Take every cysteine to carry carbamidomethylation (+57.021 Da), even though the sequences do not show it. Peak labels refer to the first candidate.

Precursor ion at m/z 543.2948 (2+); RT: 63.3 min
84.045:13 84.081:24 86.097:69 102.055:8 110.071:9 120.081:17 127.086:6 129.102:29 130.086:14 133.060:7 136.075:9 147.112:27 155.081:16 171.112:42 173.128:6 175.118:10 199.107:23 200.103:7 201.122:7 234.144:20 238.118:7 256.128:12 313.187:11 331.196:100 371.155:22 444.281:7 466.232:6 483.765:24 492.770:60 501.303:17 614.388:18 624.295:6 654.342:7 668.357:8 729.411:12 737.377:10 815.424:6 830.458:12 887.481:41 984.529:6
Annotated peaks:
immonium K-NH3: 84.081
immonium L/I: 86.097
PG-CO internal: 127.086
y1-H2O: 129.102
y1-NH3: 130.086
y1: 147.112
PG internal: 155.081
a2: 171.112
b2: 199.107
y2: 234.144
b3-H2O: 238.118
b3: 256.128
y3-H2O: 313.187
y3: 331.196
PGTD internal: 371.155
y4: 444.281
y10-H2O^2+: 483.765
y10^2+: 492.770
y5: 501.303
y6: 614.388
b7-H2O: 624.295
y7: 729.411
b8-H2O: 737.377
y8: 830.458
y9: 887.481
y10: 984.529
Putative IDs:
#1 TPGTDLGLPSK, confident
PTMs: none
Molecular formula: C47H80N12O17
Calculated monoisotopic mass: 1084.5764 Da
Error: -1.3 ppm
Bonds covered: 10 of 10
Protein: FYVE, RhoGEF and PH domain-containing protein 4 (Fgd4, Q91ZT5)
Location: 158-168
Residues the ladder does not order: none

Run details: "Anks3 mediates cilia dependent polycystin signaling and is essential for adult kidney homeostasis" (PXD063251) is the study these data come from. Sample origin: Mus musculus. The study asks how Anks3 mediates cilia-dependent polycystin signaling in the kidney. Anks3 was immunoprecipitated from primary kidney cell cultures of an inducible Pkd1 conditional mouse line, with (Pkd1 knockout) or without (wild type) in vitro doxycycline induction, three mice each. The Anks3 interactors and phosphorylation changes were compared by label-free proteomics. Anti-Anks3 immunoprecipitation with Protein G magnetic beads; SDS-PAGE, 75 kDa band excised, in-gel reduction, alkylation and trypsin digestion; nanoACQUITY C18 nanoLC, Orbitrap HCD MS/MS, label-free quantitation, triplicate injections. Recorded for this sample: strain: Pkd1 flox/flox; Pax8rtTA; TetOCre; material: primary kidney cell culture; extract: anti-Anks3 immunoprecipitate, 75 kDa gel band. Proteins were subjected to digestion with trypsin. The instrument in this experiment was Q Exactive Plus.